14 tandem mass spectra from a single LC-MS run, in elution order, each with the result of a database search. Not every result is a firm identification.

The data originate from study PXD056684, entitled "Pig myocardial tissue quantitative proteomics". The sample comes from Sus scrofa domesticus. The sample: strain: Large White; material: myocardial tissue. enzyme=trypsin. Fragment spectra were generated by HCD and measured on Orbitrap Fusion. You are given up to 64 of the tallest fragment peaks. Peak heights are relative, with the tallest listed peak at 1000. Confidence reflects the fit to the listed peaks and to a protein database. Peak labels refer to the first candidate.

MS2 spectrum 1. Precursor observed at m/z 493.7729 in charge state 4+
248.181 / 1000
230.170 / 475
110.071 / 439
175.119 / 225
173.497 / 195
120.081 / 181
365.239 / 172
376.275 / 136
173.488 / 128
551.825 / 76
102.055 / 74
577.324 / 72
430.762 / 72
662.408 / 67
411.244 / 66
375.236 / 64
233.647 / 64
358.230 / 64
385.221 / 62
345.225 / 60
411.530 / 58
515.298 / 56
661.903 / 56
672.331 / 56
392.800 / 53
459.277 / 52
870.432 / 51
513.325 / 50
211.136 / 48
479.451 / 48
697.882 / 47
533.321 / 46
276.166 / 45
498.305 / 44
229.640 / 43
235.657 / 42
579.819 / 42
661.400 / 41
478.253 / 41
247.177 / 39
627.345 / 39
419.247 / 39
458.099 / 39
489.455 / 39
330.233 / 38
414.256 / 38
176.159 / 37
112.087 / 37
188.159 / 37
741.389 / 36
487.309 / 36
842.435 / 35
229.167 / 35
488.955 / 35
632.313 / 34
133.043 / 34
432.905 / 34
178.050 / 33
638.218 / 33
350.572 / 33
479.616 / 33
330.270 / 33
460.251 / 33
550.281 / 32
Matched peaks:
175.119	y1
345.225	y3
460.251	y4
672.331	y6
515.298	y7++
579.819	y8++
697.882	y10++
478.253	b2
577.324	b3
414.256	b2-CH4SO
513.325	b3-CH4SO
102.055	imm E
110.071	imm H
112.087	imm R-NH3
230.170	intact tag
Suggested sequence: [+229.1629]-TM[+15.9949]VVHEK[+229.1629]PDDLGR selected as M+1
Match confidence: fairly confident

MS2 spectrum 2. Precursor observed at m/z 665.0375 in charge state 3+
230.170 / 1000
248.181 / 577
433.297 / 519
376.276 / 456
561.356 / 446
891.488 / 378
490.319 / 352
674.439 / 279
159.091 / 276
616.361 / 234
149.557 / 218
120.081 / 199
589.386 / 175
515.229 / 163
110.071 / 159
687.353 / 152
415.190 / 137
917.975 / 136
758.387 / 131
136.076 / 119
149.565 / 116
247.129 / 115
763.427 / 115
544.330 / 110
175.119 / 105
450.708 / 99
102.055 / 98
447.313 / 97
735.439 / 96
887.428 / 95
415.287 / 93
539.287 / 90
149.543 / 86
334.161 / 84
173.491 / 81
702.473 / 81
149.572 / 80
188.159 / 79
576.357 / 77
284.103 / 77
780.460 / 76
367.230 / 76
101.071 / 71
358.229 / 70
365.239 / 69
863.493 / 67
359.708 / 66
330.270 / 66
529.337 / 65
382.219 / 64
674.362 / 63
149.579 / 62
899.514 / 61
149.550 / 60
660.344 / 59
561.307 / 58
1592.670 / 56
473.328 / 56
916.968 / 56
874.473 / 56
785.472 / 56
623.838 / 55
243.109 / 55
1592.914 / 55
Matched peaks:
376.276	y1
433.297	y2
561.356	y3
674.439	y4
415.287	b2
616.361	b4
763.427	b5
382.219	b5++
891.488	b6
539.287	b7++
660.344	b9++
544.330	y3-NH3
785.472	y5-NH3
899.514	y6-NH3
330.270	a1
735.439	a5
863.493	a6
101.071	imm Q
120.081	imm F
159.091	imm W
230.170	intact tag
Suggested sequence: K[+229.1629]GSNFQWNQLQGK[+229.1629]
Match confidence: leaning
Runners-up: [+229.1629]-KGSNFQWNQLQGK[+229.1629] (doubtful)
These differ only in where the modification sits.

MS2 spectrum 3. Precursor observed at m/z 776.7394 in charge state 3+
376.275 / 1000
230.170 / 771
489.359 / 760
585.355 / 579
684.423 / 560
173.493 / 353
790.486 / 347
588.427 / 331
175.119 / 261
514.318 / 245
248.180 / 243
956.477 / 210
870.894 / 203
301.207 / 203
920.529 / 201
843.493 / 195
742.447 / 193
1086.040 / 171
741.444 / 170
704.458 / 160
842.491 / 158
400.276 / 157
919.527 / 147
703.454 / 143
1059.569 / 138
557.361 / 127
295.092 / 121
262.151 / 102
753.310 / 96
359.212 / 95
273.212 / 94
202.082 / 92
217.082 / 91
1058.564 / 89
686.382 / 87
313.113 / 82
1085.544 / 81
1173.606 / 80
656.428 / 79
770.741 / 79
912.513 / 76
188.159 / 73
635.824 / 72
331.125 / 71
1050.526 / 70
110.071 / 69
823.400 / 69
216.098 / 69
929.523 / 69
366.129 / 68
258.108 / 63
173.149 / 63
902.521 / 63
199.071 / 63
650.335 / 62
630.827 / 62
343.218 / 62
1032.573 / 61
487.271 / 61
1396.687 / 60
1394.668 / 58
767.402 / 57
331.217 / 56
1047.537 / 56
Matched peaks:
376.275	y1
489.359	y2
588.427	y3
703.454	y4
790.486	y5
635.824	y9++
301.207	b1
400.276	b2
514.318	b3
585.355	b4
684.423	b5
741.444	b6
842.491	b7
929.523	b8
1058.564	b9
273.212	a1
557.361	a4
656.428	a5
770.741	precursor-H2O+++
199.071	SE-H2O internal
202.082	NS internal
216.098	SQ internal
217.082	SE internal
313.113	SEN-H2O internal
331.125	SEN internal
230.170	intact tag
Suggested sequence: [+229.1629]-AVNAVGTSENSQESDVIK[+229.1629] with a sodium ion in place of a proton (+21.982 Da) (unlocalised)
Match confidence: fairly confident

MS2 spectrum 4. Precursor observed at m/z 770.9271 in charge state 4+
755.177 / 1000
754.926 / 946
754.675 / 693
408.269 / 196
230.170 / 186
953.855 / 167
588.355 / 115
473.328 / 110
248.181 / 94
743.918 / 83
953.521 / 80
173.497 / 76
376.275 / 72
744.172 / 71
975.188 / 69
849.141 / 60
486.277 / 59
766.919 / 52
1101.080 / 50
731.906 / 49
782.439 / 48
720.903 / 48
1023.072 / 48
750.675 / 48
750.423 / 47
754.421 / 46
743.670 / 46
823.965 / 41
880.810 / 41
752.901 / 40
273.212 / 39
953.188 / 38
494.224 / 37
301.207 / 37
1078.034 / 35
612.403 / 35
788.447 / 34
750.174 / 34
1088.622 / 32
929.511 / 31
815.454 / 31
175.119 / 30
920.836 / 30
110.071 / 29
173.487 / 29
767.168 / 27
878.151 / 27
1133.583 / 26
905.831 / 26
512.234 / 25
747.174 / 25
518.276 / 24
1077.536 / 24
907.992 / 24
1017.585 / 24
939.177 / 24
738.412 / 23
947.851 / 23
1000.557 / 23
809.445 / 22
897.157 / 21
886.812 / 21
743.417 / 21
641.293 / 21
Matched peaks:
376.275	y1
473.328	y2
408.269	y5++
1017.585	y7
1088.622	y8
731.906	y12++
788.447	y13++
823.965	y14++
1023.072	y18++
815.454	y22+++
849.141	y23+++
878.151	y24+++
301.207	b1
518.276	b8++
752.901	b13++
809.445	b14++
612.403	y3-NH3
1000.557	y7-NH3
273.212	a1
754.675	precursor-CH4SO++++
230.170	intact tag
754.926	precursor-CH4SO++++ isotope
755.177	precursor-CH4SO++++ 2nd isotope
Suggested sequence: [+229.1629]-AM[+15.9949]STTAARPTSLAISSSLASDSVRPK[+229.1629] selected as M+1
Match confidence: confident

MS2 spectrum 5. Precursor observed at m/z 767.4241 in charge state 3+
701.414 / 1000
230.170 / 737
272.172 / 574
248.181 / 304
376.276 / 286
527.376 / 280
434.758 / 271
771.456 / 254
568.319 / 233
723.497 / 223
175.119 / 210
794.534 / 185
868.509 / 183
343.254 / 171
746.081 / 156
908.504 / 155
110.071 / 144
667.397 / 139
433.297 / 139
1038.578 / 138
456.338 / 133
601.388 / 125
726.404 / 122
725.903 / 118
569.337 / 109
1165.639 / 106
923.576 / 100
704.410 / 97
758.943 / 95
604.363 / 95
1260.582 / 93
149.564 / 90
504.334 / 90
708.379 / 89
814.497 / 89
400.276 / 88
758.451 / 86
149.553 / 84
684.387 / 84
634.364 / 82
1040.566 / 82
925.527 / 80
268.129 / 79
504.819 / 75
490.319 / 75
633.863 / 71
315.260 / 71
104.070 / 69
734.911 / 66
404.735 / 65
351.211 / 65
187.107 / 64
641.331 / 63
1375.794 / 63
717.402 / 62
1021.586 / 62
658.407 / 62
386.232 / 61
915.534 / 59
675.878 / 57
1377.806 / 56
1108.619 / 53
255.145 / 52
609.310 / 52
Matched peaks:
376.276	y1
433.297	y2
504.334	y3
601.388	y4
658.407	y5
771.456	y6
386.232	y6++
868.509	y7
434.758	y7++
925.527	y8
1038.578	y9
568.319	y10++
343.254	b1
400.276	b2
667.397	b5
908.504	b8
1021.586	b9
1108.619	b10
1165.639	b11
315.260	a1
268.129	GPP[+15.9949] internal
230.170	intact tag
Suggested sequence: [+229.1629]-IGPP[+15.9949]GPSGISGPP[+15.9949]GPP[+15.9949]GPAGK[+229.1629]
Match confidence: leaning

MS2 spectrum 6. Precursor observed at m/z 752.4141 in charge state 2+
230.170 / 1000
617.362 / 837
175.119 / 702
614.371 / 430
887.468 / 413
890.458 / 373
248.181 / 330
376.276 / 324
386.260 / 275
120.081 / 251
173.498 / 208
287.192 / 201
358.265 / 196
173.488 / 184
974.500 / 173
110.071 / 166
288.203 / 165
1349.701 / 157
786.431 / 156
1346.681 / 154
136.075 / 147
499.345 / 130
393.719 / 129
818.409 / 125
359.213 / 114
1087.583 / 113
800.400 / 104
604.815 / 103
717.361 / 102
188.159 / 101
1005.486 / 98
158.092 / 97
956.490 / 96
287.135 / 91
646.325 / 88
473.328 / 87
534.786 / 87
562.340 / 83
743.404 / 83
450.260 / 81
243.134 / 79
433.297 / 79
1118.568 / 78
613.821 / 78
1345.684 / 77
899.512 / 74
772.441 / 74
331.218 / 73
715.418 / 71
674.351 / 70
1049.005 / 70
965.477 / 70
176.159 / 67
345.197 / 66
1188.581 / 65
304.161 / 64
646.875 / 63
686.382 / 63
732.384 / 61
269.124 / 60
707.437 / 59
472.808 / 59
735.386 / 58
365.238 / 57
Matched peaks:
175.119	y1
304.161	y2
617.362	y5
732.384	y6
890.458	y8
1005.486	y9
1118.568	y10
287.192	b1
386.260	b2
499.345	b3
614.371	b4
715.418	b5
772.441	b6
887.468	b7
974.500	b8
1087.583	b9
158.092	y1-NH3
287.135	y2-NH3
956.490	b8-H2O
358.265	a2
743.404	precursor-H2O++
243.134	IE internal
230.170	intact tag
Suggested sequence: [+229.1629]-GVIDTGN[+0.9840]SLIER
Match confidence: confident

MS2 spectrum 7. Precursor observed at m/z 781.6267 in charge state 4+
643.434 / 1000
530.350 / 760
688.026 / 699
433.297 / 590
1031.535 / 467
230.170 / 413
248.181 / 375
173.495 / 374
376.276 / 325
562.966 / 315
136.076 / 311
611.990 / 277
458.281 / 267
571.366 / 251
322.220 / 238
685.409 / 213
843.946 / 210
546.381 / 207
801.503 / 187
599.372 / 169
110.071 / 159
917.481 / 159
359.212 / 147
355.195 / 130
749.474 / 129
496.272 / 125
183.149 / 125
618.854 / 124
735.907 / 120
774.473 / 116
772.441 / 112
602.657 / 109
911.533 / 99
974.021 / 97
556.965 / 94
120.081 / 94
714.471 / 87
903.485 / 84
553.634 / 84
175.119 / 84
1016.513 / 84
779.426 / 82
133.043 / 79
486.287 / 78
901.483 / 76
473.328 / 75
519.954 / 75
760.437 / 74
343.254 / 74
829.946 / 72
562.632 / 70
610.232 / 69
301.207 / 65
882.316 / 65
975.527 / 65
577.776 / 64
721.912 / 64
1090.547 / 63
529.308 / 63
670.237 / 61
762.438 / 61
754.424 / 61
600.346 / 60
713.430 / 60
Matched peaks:
376.276	y1
433.297	y2
530.350	y3
643.434	y4
322.220	y4++
774.473	y5
911.533	y6
359.212	b1
458.281	b2
571.366	b3
685.409	b4
772.441	b5
901.483	b6
1016.513	b7
754.424	b5-H2O
110.071	imm H
120.081	imm F
133.043	imm C(cam)
230.170	intact tag
Suggested sequence: [+229.1629]-EVINSEDGSDC[+57.0215]GGTDVEFAHMLPGK[+229.1629] selected as M+1
Match confidence: confident

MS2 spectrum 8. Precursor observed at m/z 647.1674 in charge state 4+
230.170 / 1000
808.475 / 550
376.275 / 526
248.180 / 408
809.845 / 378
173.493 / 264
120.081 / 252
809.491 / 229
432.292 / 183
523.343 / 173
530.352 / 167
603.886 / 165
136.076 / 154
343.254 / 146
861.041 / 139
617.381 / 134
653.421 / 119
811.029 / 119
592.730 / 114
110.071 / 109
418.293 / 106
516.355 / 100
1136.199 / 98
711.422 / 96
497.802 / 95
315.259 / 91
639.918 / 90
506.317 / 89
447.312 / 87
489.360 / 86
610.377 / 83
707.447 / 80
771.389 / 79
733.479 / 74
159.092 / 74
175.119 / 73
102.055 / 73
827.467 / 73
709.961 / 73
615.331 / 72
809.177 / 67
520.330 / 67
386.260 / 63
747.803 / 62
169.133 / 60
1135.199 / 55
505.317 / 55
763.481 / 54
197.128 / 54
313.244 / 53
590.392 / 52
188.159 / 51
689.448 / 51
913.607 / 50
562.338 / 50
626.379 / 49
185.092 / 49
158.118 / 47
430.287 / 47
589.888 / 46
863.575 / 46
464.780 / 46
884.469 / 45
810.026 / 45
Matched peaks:
376.275	y1
523.343	y2
610.377	y3
711.422	y4
808.475	y5
639.918	y7++
689.448	y8++
861.041	y11++
747.803	y13+++
343.254	b1
506.317	b2
863.575	b3
432.292	b3++
530.352	b5++
603.886	b6++
653.421	b7++
709.961	b8++
592.730	b9+++
315.259	a1
169.133	PV-CO internal
197.128	PV internal
913.607	PVFVLK[+229.1629] internal
120.081	imm F
136.076	imm Y
230.170	intact tag
Suggested sequence: [+229.1629]-LYK[+229.1629]PVFVLK[+229.1629]PTSFK[+229.1629] selected as M+2
Match confidence: confident

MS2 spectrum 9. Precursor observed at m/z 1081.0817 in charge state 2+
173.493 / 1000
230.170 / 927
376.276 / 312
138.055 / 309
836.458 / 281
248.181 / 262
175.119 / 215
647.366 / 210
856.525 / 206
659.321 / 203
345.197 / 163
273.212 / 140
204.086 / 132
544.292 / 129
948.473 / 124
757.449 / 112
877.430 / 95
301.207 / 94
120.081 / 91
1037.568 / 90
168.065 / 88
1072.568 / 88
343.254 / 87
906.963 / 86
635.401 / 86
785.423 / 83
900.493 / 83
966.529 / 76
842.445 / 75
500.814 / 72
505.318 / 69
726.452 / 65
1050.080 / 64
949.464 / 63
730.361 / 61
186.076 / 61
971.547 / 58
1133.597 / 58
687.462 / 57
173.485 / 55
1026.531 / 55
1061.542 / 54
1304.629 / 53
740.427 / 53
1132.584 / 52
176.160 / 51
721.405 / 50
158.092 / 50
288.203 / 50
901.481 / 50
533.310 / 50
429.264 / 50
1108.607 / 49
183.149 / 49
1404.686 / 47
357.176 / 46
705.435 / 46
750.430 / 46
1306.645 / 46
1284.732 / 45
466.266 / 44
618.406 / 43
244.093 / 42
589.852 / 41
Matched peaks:
175.119	y1
757.449	y7
856.525	y8
971.547	y9
301.207	b1
429.264	b2
544.292	b3
659.321	b4
730.361	b5
877.430	b6
948.473	b7
1061.542	b8
1304.629	b10
158.092	y1-NH3
740.427	y7-NH3
273.212	a1
357.176	LQD internal
120.081	imm F
230.170	intact tag
Suggested sequence: [+229.1629]-AQDDAFALQDVPLSSVVR selected as M+1
Match confidence: confident

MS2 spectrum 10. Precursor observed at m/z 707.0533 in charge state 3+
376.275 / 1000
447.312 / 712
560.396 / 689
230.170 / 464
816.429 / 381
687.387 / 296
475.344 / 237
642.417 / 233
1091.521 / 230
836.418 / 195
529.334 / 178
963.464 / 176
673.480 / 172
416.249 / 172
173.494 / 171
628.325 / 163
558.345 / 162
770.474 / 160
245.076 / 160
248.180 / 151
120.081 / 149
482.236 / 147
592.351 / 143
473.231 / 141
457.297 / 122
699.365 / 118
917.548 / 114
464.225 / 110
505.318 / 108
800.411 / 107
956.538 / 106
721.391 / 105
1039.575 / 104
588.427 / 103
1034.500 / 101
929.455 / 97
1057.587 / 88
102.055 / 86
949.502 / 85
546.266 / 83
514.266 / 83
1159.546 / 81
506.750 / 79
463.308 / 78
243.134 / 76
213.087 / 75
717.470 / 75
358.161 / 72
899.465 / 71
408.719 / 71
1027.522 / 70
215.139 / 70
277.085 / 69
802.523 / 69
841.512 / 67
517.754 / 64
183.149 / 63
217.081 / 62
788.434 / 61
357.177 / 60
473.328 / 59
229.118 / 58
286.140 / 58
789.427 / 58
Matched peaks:
376.275	y1
475.344	y2
588.427	y3
717.470	y4
416.249	b1
628.325	b3
699.365	b4
800.411	b5
929.455	b6
1159.546	b8
102.055	imm E
230.170	intact tag
Suggested sequence: [+229.1629]-WPDATETELEELVK[+229.1629] selected as M+1
Match confidence: confident
Further peaks fit a co-eluting peptide: [+229.1629]-WIIQADTLLDESEK[+229.1629], charge 3, m/z 707.06; its peaks: y2 505.318, b2 529.334, y3 592.351, b3 642.417, y4 721.391, b4 770.474, y5 836.418, b5 841.512, y6 949.502, b6 956.538, b7 1057.587

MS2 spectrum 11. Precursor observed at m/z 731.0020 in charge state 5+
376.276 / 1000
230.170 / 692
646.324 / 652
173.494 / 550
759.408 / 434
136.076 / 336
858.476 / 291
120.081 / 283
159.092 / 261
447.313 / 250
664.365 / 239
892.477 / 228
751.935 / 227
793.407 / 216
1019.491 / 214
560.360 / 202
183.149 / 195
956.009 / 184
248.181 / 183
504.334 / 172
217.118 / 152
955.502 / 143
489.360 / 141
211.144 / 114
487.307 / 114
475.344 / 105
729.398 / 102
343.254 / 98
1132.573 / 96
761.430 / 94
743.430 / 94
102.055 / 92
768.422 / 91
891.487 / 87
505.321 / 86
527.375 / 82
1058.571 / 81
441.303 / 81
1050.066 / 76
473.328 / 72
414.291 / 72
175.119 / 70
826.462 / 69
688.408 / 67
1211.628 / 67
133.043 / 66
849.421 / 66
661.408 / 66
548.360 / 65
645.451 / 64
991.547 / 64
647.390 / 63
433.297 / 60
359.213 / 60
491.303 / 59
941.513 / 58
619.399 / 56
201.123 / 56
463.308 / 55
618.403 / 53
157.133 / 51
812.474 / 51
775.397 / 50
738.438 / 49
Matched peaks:
376.276	y1
504.334	y2
664.365	y3
793.407	y4
892.477	y5
991.547	y6
1211.628	y8
359.213	b1
646.324	b4
759.408	b5
858.476	b6
751.935	b9++
1058.571	b16++
487.307	y2-NH3
775.397	y4-H2O
1050.066	b16-NH3++
183.149	PL-CO internal
201.123	LS internal
211.144	PL internal
102.055	imm E
133.043	imm C(cam)
136.076	imm Y
159.092	imm W
230.170	intact tag
Suggested sequence: [+229.1629]-ETADLVWTK[+229.1629]PLSDGGSPILGYVVEC[+57.0215]QK[+229.1629] selected as M+1
Match confidence: confident

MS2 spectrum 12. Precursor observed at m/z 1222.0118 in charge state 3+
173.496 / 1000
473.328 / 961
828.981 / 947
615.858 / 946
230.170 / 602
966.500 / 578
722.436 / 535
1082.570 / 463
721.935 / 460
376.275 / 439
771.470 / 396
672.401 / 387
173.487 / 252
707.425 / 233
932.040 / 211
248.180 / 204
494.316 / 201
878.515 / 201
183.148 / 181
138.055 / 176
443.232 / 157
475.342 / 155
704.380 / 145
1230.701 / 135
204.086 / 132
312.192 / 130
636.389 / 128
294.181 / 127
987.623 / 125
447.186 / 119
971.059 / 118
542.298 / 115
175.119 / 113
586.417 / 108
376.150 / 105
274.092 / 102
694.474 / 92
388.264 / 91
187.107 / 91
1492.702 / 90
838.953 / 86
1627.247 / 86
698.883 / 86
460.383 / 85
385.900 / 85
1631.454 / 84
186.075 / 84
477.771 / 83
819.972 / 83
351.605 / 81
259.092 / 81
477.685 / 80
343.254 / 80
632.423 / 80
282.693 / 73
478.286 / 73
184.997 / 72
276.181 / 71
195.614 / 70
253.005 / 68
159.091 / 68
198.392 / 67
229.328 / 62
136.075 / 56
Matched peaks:
376.275	y1
473.328	y2
636.389	y3
707.425	y4
1082.570	y7
343.254	b1
987.623	b5
494.316	b5++
1230.701	b7
615.858	b7++
672.401	b8++
721.935	b9++
771.470	b10++
828.981	b11++
878.515	b12++
971.059	b14++
819.972	b11-H2O++
294.181	PLT-H2O internal
312.192	PLT internal
376.150	PYD internal
443.232	PLTM internal
447.186	PYDA internal
542.298	PLTMV internal
136.075	imm Y
230.170	intact tag
722.436	b9++ isotope
Suggested sequence: [+229.1629]-IK[+229.1629]TADQDLVVDVGQPLTMVVPYDAYPK[+229.1629] selected as M+1
Match confidence: confident

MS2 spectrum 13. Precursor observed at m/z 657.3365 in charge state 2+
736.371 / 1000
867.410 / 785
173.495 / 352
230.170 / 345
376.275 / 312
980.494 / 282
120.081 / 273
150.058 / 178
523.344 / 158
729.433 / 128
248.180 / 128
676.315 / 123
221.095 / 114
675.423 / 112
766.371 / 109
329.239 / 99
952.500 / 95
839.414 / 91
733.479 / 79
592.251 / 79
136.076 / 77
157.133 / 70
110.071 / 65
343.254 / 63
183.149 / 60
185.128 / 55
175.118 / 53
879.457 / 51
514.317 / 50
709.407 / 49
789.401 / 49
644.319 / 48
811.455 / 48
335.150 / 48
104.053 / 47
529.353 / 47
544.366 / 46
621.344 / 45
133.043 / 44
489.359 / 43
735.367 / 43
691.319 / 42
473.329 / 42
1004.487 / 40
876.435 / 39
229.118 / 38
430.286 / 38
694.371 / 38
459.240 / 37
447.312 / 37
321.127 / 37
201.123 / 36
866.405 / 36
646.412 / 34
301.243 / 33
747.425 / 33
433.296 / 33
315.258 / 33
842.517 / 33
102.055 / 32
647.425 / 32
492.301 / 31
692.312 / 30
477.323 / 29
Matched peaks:
150.058	y1
221.095	y2
329.239	b1
492.301	b2
621.344	b3
736.371	b4
867.410	b5
980.494	b6
301.243	a1
839.414	a5
952.500	a6
102.055	imm E
104.053	imm M
136.076	imm Y
230.170	intact tag
Suggested sequence: [+229.1629]-VYEDMILAM
Match confidence: confident

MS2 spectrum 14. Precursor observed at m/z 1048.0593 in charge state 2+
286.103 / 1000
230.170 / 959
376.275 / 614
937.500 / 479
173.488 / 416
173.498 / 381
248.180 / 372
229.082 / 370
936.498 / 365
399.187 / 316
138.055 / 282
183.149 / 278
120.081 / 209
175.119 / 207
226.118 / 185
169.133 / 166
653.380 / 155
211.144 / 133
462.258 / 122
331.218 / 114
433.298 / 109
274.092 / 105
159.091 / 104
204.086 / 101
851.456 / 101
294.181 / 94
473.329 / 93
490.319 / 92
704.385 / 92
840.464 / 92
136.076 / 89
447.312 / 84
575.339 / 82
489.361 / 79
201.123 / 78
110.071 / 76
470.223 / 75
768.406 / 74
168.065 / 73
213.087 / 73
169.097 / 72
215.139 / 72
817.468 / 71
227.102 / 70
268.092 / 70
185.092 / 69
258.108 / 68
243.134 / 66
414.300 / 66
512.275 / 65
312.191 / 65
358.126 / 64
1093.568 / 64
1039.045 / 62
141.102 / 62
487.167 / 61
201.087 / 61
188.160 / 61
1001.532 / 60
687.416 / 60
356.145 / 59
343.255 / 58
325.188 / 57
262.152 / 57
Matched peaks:
175.119	y1
687.416	y7
1001.532	y10
331.218	b1
462.258	b2
575.339	b3
704.385	b4
851.456	b5
1093.568	b7
1039.045	precursor-NH3++
120.081	imm F
230.170	intact tag
Suggested sequence: [+229.1629]-TMLEFLEQGEAALSVAR selected as M+1
Match confidence: leaning